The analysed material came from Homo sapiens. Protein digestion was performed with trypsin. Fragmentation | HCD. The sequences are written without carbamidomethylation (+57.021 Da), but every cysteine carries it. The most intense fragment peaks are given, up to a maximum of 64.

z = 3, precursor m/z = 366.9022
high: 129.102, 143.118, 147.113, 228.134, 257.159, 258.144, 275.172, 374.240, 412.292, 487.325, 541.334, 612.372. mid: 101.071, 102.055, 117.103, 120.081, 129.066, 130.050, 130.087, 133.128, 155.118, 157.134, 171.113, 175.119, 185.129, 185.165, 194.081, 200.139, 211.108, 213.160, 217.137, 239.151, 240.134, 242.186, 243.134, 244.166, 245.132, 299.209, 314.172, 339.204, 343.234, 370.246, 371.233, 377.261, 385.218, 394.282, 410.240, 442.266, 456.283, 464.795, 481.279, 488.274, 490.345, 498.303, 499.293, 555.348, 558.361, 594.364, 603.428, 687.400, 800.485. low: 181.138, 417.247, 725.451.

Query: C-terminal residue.
K = lysine.

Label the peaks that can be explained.
| m/z | ion |
|---|---|
| 147.113 | y1 |
| 275.172 | y2 |
| 374.240 | y3 |
| 487.325 | y4 |
| 244.166 | y4 2+ |
| 558.361 | y5 |
| 687.400 | y6 |
| 800.485 | y7 |
| 464.795 | y8 2+ |
| 171.113 | b2 |
| 299.209 | b3 |
| 412.292 | b4 |
| 541.334 | b5 |
| 612.372 | b6 |
| 725.451 | b7 |
| 129.102 | y1-H2O |
| 130.087 | y1-NH3 |
| 257.159 | y2-H2O |
| 258.144 | y2-NH3 |
| 456.283 | y8-NH3 2+ |
| 394.282 | b4-H2O |
| 594.364 | b6-H2O |
| 143.118 | a2 |
| 157.134 | internal AI-CO |
| 185.129 | internal AI |
| 185.165 | internal IV-CO |
| 200.139 | internal VQ-CO |
| 213.160 | internal IV |
| 228.134 | internal VQ |
| 242.186 | internal LK |
| 243.134 | internal LE |
| 314.172 | internal LEA |
| 442.266 | internal KLEA |
| 101.071 | immonium Q |
| 102.055 | immonium E |

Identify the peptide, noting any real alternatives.
GLKLEAIVQK
P(correct): 0.99